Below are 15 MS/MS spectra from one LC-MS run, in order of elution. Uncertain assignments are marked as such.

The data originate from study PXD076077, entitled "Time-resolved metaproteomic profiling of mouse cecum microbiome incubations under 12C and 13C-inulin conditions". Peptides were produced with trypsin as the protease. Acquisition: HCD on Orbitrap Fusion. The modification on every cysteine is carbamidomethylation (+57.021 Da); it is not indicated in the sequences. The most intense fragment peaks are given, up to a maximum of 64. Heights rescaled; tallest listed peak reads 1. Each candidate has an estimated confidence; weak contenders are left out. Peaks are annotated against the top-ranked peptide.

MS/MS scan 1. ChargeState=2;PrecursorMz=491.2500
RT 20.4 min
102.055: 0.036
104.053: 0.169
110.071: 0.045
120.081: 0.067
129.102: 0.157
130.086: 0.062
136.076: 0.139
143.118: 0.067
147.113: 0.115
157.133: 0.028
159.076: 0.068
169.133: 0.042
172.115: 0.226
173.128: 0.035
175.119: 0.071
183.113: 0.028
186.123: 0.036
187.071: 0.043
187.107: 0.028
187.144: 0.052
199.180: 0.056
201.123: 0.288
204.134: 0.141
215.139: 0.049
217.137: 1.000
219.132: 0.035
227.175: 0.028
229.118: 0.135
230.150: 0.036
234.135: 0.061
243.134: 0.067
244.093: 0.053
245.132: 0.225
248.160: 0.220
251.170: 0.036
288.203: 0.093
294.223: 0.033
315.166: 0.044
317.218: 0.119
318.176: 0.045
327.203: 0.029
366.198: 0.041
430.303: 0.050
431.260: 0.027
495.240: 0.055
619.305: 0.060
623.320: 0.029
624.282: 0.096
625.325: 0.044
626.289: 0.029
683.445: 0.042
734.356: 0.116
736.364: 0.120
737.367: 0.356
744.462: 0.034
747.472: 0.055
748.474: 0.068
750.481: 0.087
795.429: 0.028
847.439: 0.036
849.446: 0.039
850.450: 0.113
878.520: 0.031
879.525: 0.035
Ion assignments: none
Peptide matches: unknown
Measured neutral mass: 980.485 Da

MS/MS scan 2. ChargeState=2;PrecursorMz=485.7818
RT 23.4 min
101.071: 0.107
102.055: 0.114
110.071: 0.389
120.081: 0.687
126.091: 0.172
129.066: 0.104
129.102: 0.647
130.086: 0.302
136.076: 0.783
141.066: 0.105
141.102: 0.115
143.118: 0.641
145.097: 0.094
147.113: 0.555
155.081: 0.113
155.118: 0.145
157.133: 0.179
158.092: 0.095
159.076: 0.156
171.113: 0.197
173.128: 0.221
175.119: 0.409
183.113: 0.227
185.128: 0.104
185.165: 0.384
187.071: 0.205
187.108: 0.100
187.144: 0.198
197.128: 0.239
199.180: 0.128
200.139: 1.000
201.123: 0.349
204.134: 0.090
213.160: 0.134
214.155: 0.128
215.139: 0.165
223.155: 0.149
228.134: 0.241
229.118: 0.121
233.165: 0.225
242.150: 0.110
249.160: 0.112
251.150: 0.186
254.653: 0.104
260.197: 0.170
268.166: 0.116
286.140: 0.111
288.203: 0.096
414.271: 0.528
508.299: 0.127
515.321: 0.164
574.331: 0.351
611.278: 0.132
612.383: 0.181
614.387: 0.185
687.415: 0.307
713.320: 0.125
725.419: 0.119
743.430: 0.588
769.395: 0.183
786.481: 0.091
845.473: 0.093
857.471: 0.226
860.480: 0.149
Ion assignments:
129.102	y1-H2O
130.086	y1-NH3
147.113	y1
200.139	a2
228.134	b2
725.419	y7-H2O
743.430	y7
857.471	y8
Peptide matches:
1. LNAILSDPK | low
Measured neutral mass: 969.549 Da

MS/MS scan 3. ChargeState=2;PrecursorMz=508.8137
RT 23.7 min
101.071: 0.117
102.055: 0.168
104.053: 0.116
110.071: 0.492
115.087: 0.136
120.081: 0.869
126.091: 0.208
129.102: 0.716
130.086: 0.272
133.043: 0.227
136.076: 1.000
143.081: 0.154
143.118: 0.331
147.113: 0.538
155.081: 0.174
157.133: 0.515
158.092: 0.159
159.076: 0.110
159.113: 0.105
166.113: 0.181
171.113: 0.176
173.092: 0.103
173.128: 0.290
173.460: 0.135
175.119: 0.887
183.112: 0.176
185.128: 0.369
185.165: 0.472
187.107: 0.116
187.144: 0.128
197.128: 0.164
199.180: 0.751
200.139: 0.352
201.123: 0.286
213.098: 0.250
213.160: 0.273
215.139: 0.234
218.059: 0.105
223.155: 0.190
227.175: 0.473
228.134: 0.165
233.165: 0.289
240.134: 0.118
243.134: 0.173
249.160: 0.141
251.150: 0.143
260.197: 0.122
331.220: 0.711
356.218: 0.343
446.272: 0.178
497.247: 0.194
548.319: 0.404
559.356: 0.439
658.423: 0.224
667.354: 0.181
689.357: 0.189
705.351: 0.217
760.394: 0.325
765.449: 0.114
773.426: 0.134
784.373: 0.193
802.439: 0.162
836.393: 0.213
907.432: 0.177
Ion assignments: none
Peptide matches: unidentified
Measured neutral mass: 1015.613 Da

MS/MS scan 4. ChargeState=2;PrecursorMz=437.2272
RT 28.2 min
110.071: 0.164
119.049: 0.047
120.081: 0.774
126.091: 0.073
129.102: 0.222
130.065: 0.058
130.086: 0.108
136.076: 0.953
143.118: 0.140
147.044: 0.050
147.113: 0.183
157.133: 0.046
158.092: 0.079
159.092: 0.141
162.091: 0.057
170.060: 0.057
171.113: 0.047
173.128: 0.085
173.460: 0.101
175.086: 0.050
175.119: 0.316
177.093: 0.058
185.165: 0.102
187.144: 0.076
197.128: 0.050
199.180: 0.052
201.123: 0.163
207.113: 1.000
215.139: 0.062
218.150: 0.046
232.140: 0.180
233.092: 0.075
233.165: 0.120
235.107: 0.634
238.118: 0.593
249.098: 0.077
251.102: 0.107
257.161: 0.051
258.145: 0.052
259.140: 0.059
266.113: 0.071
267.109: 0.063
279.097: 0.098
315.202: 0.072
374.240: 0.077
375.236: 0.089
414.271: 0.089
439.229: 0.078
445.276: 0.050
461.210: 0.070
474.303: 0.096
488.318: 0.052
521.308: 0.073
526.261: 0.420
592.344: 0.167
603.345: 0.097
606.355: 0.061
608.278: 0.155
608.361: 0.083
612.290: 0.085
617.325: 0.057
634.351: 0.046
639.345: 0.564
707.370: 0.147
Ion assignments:
120.081	imm F
136.076	imm Y
158.092	y1-NH3
173.128	int(LS-CO)
175.119	y1
201.123	int(LS)
207.113	a2
233.092	int(SY-H2O)
235.107	b2
251.102	int(SY)
259.140	y2-NH3
439.229	y3
526.261	y4
639.345	y5
Peptide matches:
1. SFLSYTR | low
Measured neutral mass: 872.440 Da

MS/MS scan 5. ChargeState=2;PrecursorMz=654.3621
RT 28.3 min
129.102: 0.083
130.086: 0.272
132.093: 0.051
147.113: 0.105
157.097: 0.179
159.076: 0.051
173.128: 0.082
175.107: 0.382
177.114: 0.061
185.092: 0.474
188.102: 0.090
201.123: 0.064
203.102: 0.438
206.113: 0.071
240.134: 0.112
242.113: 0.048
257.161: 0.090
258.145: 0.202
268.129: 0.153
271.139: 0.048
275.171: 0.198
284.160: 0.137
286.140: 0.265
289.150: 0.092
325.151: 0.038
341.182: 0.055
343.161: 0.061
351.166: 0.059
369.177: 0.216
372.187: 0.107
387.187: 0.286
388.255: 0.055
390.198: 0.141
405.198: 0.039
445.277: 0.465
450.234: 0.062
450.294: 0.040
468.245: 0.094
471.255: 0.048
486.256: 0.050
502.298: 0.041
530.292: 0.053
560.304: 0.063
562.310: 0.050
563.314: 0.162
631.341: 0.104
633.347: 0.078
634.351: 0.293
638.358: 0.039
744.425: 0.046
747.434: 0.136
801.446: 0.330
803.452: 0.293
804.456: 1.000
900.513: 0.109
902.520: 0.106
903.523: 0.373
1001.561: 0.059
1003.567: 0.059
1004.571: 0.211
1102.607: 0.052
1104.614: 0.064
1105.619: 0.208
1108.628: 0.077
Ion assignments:
129.102	y1-H2O
130.086	y1-NH3
147.113	y1
175.107	a2
185.092	b2-H2O
203.102	b2
286.140	b3-H2O
445.277	y4
560.304	y5
631.341	y6
744.425	y7
1004.571	y9
1105.619	y10
Peptide matches:
1. TTTFLLADLQGK | moderate
2. TTTFLLADLGQK | very low
These differ by one swap of neighbours.
Measured neutral mass: 1306.710 Da

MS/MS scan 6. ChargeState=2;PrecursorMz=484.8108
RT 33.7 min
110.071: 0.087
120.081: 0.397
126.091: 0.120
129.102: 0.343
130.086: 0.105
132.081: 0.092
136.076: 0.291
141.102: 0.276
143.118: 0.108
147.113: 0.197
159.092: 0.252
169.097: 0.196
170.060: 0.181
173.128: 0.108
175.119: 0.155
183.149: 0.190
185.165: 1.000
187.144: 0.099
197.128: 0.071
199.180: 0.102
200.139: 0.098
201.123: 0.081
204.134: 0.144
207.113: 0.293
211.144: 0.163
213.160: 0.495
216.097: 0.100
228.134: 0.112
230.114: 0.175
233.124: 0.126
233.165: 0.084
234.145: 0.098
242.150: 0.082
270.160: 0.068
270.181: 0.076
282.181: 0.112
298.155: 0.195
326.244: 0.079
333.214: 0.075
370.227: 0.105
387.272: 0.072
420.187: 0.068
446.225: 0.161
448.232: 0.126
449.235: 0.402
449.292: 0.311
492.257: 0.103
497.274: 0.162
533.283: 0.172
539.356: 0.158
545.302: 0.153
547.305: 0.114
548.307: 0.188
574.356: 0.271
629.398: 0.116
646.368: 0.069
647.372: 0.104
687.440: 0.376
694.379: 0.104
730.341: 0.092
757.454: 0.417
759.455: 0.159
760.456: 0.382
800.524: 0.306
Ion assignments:
129.102	y1-H2O
130.086	y1-NH3
147.113	y1
183.149	a2
211.144	b2
282.181	b3
574.356	y5
687.440	y6
Peptide matches:
1. IPAIISLNK | low
Measured neutral mass: 967.607 Da

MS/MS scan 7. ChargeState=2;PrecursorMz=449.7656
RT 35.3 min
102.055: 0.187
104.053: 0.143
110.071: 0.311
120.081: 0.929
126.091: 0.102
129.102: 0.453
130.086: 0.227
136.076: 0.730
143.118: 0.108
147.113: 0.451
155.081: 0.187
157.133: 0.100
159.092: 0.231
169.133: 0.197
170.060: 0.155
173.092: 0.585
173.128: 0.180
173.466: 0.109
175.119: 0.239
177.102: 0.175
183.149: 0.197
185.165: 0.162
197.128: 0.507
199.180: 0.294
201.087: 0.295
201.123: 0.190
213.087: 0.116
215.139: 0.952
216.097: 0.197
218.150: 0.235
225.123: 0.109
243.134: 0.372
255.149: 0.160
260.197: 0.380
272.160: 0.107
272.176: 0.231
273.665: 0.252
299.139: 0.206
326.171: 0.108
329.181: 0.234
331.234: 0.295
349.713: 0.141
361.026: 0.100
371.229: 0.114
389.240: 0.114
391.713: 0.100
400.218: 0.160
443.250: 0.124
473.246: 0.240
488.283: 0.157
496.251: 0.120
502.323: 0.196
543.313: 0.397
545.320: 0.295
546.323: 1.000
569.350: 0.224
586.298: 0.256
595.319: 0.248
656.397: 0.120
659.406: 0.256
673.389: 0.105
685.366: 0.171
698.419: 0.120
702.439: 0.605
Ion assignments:
102.055	imm E
129.102	y1-H2O
130.086	y1-NH3
147.113	y1
215.139	a2
225.123	b2-H2O
243.134	b2
260.197	y2
272.160	y5(2+)
543.313	y5
656.397	y6
Peptide matches:
1. IEIPEGIK | very low
2. IELPEGLK | very low
3. IEIPEGLK | very low
The sequence fits with Ile and with Leu.
Measured neutral mass: 897.517 Da

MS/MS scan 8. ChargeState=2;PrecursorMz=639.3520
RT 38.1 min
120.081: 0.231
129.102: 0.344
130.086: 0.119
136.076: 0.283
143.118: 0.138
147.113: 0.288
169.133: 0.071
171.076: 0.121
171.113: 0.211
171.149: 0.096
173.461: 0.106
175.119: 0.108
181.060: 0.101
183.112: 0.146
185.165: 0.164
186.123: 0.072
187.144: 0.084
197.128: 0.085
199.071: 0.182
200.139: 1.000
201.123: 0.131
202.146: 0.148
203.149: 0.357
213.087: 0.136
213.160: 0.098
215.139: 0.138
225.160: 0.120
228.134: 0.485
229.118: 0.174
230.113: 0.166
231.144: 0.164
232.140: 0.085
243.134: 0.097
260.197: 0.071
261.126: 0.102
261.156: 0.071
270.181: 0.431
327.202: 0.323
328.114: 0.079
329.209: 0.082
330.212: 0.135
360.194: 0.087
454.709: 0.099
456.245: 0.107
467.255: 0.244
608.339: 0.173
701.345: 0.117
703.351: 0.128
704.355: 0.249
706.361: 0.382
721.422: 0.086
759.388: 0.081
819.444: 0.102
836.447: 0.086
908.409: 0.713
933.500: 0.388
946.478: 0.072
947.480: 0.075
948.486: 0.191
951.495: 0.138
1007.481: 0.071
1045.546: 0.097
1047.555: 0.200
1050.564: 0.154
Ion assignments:
120.081	imm F
175.119	y1
215.139	a2
243.134	b2
456.245	b4
947.480	b8
Peptide matches:
1. ELVNSFKERR | low
Measured neutral mass: 1276.689 Da

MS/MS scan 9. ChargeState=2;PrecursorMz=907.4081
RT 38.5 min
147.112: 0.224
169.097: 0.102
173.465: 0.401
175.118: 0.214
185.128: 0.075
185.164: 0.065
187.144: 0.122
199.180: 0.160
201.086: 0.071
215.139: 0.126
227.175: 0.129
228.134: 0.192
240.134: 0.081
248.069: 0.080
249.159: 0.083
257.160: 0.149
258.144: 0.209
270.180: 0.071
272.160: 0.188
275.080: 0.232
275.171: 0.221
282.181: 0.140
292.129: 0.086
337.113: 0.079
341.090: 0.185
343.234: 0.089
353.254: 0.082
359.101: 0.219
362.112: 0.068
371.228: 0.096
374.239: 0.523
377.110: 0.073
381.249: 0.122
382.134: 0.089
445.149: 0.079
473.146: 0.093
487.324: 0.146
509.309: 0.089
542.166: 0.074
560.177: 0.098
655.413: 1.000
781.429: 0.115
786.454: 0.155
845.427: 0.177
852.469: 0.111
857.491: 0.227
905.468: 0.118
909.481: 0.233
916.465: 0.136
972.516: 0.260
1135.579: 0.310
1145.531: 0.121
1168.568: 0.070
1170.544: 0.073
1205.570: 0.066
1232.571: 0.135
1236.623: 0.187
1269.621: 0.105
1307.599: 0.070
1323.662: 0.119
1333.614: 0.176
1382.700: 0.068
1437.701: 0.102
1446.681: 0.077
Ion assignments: none
Peptide matches: no reliable match
Measured neutral mass: 1812.802 Da

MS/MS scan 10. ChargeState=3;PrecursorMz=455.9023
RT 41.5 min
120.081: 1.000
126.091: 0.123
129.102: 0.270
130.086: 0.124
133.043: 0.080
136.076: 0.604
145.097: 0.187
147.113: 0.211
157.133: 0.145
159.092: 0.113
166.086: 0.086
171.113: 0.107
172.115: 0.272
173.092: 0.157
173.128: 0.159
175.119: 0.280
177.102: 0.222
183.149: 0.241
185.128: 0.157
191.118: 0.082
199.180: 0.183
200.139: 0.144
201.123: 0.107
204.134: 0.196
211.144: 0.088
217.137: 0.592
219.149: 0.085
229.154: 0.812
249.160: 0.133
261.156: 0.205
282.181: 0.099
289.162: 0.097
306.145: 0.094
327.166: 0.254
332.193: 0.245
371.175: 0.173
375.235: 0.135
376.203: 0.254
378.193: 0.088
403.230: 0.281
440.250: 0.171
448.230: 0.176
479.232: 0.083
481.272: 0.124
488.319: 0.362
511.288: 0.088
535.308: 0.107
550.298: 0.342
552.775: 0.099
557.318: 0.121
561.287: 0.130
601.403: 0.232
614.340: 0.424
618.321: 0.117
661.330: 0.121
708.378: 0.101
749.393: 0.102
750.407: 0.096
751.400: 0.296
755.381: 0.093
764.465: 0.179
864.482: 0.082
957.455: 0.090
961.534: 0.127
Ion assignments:
133.043	imm C(cam)
159.092	imm W
175.119	y1
217.137	a2
371.175	int(ICP)
376.203	y6(2+)
481.272	y8(2+)
552.775	y9-NH3(2+)
557.318	y4
561.287	y9(2+)
614.340	y5
751.400	y6
864.482	y7
961.534	y8
Peptide matches:
1. MICPLHGPVWR | very high
Backbone bonds with an ion: 7 of 10 | Measured neutral mass: 1364.685 Da

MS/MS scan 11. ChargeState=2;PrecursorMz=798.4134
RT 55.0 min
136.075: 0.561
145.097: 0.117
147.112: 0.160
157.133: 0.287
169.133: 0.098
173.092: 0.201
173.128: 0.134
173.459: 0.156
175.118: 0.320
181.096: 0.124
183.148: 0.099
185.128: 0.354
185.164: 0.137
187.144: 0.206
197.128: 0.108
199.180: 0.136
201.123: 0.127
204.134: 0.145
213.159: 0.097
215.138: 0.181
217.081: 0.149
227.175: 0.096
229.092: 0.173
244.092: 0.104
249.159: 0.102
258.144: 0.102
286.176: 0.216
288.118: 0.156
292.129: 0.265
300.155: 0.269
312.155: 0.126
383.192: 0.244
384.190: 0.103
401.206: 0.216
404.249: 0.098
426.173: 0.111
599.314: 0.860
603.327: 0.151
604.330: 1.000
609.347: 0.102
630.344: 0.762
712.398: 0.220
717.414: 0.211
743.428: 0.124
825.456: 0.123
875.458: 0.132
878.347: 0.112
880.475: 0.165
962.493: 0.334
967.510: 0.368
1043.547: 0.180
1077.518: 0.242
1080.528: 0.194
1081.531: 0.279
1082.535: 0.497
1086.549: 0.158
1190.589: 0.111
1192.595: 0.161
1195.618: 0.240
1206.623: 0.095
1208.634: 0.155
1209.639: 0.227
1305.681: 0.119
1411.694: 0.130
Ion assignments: none
Peptide matches: not identified
Measured neutral mass: 1594.812 Da

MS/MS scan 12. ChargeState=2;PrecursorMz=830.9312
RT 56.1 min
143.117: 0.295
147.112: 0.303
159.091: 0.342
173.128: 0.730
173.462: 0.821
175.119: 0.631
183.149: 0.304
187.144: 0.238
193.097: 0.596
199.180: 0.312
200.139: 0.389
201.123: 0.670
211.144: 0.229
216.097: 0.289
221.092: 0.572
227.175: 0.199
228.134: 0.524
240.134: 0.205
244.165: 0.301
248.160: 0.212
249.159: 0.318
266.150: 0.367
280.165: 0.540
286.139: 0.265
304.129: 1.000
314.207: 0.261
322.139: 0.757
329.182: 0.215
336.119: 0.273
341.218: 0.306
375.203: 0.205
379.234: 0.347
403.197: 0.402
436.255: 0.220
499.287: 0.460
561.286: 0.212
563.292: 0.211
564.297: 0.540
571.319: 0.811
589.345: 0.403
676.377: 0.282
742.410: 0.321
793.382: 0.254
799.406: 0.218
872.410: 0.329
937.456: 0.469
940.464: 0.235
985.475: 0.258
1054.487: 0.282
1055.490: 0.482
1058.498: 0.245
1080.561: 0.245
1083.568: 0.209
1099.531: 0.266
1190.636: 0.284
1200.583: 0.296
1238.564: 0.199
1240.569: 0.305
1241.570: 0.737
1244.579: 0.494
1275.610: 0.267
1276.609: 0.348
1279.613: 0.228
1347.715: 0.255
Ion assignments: none
Peptide matches: no reliable match
Measured neutral mass: 1659.848 Da

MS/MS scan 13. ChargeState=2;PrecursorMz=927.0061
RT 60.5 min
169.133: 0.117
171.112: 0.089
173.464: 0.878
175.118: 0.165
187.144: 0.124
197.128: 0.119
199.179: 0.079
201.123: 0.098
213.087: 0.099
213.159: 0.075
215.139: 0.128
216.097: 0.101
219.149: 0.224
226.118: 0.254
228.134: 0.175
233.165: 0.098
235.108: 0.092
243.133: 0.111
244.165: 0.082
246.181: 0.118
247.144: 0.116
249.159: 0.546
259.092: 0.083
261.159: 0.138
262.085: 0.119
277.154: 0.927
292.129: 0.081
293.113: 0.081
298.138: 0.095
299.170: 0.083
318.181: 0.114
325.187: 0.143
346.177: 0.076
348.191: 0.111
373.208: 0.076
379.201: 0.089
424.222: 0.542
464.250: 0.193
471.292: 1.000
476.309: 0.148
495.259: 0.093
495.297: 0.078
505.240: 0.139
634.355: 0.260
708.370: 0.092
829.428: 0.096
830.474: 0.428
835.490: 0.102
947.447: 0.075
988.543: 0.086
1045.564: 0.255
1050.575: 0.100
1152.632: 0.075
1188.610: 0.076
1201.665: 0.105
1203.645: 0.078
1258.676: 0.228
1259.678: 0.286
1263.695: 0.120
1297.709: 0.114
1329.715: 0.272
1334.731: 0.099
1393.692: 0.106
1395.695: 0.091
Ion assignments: none
Peptide matches: unknown
Measured neutral mass: 1851.998 Da

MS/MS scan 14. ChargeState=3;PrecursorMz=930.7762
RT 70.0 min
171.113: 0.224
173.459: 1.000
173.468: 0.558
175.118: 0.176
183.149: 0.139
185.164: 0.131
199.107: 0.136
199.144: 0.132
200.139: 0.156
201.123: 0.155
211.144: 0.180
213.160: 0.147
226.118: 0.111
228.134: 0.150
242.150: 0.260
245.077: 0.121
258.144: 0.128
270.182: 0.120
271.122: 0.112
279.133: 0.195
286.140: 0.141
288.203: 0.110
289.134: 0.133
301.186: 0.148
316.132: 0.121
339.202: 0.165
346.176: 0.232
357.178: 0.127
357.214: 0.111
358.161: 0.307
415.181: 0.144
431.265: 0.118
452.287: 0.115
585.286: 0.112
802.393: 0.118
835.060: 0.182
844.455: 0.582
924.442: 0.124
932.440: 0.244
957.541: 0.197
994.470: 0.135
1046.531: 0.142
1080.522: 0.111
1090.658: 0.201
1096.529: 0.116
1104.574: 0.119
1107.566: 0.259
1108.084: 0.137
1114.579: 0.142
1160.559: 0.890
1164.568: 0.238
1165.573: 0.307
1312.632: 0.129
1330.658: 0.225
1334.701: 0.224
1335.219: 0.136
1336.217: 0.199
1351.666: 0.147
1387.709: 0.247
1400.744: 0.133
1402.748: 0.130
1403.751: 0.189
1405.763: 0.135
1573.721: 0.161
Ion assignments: none
Peptide matches: unknown
Measured neutral mass: 2789.307 Da

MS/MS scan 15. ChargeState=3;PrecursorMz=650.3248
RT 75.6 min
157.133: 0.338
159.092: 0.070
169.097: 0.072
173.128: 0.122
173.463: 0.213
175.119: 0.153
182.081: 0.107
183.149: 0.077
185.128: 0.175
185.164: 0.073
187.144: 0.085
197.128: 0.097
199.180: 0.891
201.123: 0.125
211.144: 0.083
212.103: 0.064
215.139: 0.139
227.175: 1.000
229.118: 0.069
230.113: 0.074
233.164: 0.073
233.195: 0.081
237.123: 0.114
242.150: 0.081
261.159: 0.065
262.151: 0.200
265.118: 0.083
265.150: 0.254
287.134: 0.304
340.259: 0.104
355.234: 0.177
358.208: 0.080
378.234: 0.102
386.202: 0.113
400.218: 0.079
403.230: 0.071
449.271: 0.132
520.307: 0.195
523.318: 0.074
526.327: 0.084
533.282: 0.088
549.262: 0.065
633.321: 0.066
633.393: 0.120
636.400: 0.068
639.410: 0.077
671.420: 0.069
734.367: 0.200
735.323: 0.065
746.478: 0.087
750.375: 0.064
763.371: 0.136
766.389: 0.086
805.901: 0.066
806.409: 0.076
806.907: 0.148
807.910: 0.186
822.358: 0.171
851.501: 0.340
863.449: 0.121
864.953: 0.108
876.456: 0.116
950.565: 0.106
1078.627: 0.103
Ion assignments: none
Peptide matches: unassigned
Measured neutral mass: 1947.953 Da